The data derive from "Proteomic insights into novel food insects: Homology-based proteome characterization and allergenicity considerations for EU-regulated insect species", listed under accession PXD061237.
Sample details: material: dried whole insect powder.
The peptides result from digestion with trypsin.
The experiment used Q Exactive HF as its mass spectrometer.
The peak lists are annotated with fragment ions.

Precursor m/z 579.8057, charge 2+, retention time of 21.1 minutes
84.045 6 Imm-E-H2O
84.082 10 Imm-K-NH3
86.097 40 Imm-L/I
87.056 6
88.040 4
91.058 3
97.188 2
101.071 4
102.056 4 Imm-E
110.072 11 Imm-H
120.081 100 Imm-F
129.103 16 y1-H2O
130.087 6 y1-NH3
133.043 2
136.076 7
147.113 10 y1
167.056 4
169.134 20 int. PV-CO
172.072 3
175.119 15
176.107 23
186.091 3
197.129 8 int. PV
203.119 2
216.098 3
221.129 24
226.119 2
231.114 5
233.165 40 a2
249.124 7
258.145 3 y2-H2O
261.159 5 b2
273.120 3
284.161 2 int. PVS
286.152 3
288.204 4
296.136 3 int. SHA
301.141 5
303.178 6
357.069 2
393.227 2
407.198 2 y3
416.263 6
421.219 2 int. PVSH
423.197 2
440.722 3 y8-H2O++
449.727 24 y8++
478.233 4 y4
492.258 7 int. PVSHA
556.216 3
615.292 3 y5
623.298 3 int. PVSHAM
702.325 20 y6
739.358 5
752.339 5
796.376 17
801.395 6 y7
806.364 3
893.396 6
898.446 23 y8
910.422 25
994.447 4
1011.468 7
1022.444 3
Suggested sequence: FIPVSHAMEK
Reliability: 0.99
PTMs: none | Theoretical neutral mass: 1157.5903 Da | Precursor error: +5.6 ppm | Bonds covered: 7 of 9 | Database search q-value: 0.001 | Precursor neutral mass: 1157.597 Da